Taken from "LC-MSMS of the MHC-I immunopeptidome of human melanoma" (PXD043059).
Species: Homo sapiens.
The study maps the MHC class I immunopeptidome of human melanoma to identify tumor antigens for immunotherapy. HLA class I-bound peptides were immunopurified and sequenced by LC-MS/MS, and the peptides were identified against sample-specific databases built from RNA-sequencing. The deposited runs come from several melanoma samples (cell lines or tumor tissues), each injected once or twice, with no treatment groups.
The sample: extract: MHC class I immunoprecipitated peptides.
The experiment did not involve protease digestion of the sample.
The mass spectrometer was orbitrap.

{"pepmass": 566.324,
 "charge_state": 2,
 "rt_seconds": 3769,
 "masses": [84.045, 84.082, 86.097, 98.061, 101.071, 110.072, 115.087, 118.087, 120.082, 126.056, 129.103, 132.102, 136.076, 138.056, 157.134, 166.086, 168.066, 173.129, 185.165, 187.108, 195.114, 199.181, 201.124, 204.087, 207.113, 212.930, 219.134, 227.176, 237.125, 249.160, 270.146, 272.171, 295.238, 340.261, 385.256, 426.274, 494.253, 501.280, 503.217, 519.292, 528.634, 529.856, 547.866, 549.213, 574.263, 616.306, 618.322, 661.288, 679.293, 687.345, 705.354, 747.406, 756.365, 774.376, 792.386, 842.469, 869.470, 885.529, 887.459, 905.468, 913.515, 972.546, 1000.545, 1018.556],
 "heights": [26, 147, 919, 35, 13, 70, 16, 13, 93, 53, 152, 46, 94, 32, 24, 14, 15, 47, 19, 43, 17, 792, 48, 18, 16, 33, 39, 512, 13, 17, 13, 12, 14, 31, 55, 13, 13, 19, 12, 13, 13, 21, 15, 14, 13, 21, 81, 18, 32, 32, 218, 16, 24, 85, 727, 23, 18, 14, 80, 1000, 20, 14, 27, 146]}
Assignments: 905.468 y9, 86.097 imm L/I, 199.181 a2, 792.386 y8, 227.176 b2, 705.354 y7, 1018.556 y10, 774.376 y8-H2O, 618.322 y6, 887.459 y9-H2O, 201.124 y2-H2O, 132.102 y1, 219.134 y2, 687.345 y7-H2O, 340.261 b3, 1000.545 b10, 842.469 b8, 913.515 b9, 972.546 a10
ID: ILLSSGRDASL
Chance of being right: 0.99
Other possibilities: none
Modified residues: none
Chemical formula: C48H86N14O17
Calculated monoisotopic mass: 1130.6295 Da
Cleavages seen: 8 of 10
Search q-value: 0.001
Source protein: T-complex protein 1 subunit beta (CCT2, P78371)
Species: Homo sapiens
Observed mass: 1130.633 Da
Residues whose order the peaks leave open: G6-D8